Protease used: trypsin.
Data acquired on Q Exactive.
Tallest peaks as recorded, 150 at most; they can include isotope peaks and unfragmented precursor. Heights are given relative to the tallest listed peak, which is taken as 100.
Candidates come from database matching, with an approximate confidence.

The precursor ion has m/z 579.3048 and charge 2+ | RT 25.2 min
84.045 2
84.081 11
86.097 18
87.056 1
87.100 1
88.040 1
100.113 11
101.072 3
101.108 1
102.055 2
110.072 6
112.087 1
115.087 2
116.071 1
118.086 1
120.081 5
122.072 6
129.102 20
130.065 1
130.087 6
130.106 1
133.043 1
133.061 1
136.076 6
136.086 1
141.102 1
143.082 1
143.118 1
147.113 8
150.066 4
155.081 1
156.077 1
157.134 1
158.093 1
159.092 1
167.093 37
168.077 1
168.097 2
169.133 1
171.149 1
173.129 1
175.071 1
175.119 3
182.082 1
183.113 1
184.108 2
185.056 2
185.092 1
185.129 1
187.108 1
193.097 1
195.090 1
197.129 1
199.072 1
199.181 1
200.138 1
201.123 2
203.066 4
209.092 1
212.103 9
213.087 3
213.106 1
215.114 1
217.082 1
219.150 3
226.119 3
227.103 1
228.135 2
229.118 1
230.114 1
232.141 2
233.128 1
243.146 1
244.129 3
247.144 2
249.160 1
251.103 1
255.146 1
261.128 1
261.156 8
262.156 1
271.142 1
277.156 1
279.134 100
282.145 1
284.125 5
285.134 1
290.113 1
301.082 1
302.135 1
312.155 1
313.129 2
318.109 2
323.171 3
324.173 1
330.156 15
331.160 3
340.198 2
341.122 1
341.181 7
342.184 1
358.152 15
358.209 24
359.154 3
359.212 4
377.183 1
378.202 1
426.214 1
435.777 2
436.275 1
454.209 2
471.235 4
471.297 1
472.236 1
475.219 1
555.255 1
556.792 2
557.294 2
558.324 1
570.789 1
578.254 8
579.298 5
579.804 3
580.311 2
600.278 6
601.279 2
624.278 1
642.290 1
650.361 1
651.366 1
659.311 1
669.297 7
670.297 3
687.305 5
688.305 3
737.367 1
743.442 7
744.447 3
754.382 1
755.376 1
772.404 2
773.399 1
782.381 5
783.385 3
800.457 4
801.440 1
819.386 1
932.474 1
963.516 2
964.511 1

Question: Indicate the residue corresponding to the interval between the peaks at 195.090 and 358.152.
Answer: Taking the difference yields 163.062, in agreement with tyrosine (Y), residue mass 163.063.

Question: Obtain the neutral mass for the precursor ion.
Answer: The expression (m/z − 1.00728) × 2 evaluates to 1156.595 Da.

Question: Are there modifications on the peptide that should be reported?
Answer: Yes, it is modified: carbamidomethylation on the N-terminus.

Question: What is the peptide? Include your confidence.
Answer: [+57.0215]-HYLESLPNK
Probability: 85%
Other possibilities: other (prob. 15%)

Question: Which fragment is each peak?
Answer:
84.045 immonium E-H2O
84.081 immonium K-NH3
86.097 immonium L/I
87.056 immonium N
87.100 immonium L/I M+1
101.108 immonium K
102.055 immonium E
110.072 immonium H
129.102 y1-H2O+
130.087 y1-NH3+
130.106 y1-H2O+ M+1
136.076 immonium Y
147.113 y1+
167.093 a1+
168.097 a1+ M+1
173.129 internal SL-CO
183.113 internal SL-H2O
184.108 internal PN-CO
195.090 b1+
199.072 internal ES-H2O
201.123 internal SL
212.103 internal PN
213.106 internal PN M+1
217.082 internal ES
243.146 y2-H2O+
244.129 y2-NH3+
249.160 internal YL-CO
261.156 y2+
262.156 y2+ M+1
277.156 internal YL
330.156 a2+
331.160 a2+ M+1
340.198 y3-H2O+
341.181 y3-NH3+
342.184 y3-NH3+ M+1
358.152 b2+
358.209 y3+
359.154 b2+ M+1
359.212 y3+ M+1
471.235 b3+
471.297 y4+
472.236 b3+ M+1
558.324 y5+
570.789 prec-NH3++
579.298 prec++
579.804 prec++ M+1
580.311 prec++ M+2
600.278 b4+
601.279 b4+ M+1
659.311 a5+
669.297 b5-H2O+
670.297 b5-H2O+ M+1
687.305 b5+
688.305 b5+ M+1
782.381 b6-H2O+
783.385 b6-H2O+ M+1
800.457 y7+
963.516 y8+
964.511 y8+ M+1

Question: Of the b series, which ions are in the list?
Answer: b1, b2, b3, b4 and b5.

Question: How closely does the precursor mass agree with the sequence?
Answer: The expected m/z is 579.3011, making the error +6.4 ppm.

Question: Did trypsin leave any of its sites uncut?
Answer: Zero.